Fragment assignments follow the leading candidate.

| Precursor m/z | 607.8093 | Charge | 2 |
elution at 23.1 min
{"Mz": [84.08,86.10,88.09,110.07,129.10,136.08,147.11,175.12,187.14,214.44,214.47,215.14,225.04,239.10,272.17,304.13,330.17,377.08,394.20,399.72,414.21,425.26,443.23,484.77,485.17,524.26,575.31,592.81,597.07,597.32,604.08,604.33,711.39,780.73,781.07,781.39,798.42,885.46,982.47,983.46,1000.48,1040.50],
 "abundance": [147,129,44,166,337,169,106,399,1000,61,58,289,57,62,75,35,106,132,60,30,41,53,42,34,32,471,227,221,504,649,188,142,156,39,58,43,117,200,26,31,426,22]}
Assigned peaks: 175.12 [y1 +R], 425.26 [y3 +HL], 711.39 [y6 +GTQ], 798.42 [y7 +S], 399.72 [y7++], 885.46 [y8 +S], 443.23 [y8++], 1000.48 [y9 +D], 215.14 [b2 +TL], 330.17 [b3 +D], 1040.50 [b10], 781.39 [y7-NH3], 982.47 [y9-H2O], 983.46 [y9-NH3], 187.14 [a2], 86.10 [L/I immonium], 110.07 [H immonium]
Candidate: TLDSSGTQHLR (99%)
PTMs: none; Molecular formula: C49H83N17O19; Calculated mass: 1213.6051 Da; Error: -0.9 ppm; Cleavages seen: 6 of 10; Protein match: BUD13 homolog (Bud13, Q8R149); Species: Mus musculus; Measured neutral mass: 1213.604 Da; Stretches of unproven order: T1-L2, G6-Q8, H9-L10

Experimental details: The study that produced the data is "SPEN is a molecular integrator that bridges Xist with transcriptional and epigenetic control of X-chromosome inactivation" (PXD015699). This one is from Mus musculus. Sample details: material: nuclear extract; extract: GFP-trap immunoprecipitate. Proteins were cut into peptides with trypsin. Acquisition details: instrument Q Exactive HF-X, fragmentation HCD.